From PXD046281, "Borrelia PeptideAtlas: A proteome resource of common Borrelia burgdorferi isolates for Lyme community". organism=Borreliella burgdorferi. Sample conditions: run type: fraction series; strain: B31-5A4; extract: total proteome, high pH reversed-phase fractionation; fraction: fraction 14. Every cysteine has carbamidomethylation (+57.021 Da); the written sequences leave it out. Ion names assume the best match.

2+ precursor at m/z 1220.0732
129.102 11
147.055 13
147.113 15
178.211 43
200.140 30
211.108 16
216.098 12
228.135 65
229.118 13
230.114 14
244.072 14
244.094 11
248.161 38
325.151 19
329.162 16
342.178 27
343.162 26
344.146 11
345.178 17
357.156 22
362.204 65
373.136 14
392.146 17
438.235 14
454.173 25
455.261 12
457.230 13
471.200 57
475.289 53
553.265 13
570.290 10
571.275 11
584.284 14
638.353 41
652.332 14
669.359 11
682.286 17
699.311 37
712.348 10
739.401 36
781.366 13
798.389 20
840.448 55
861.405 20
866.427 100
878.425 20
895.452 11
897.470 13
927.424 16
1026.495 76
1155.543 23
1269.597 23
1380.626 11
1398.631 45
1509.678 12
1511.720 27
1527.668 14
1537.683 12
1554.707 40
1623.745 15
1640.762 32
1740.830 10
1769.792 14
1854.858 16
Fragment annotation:
y1-H2O 129.10
y1 147.11
a2 200.14
b2-NH3 211.11
int. NT 216.10
b2 228.14
int. ID 229.12
int. EN 244.09
y2 248.16
b3-NH3 325.15
b3 342.18
int. NID 343.16
int. DVE 344.15
y3-NH3 345.18
y3 362.20
int. ENE 373.14
b4-NH3 438.24
b4 455.26
int. IDVE 457.23
y4 475.29
b5-NH3 553.27
b5 570.29
y5 638.35
b6-NH3 652.33
b6 669.36
y6 739.40
b7-NH3 781.37
b7 798.39
y7 840.45
y11-H2O 1380.63
y12-H2O 1509.68
y13-NH3 1623.75
y13 1640.76
What it could be:
1. NLNIDVELENEEWTTYLNTK isolated at M+1, very likely, 90%
Explained intensity: 49%
Backbone bonds with an ion: 13 of 19
Precursor neutral mass: 2438.132 Da (M+1 peak)
Order not fixed by the main ion series: N1-L2, L8-W13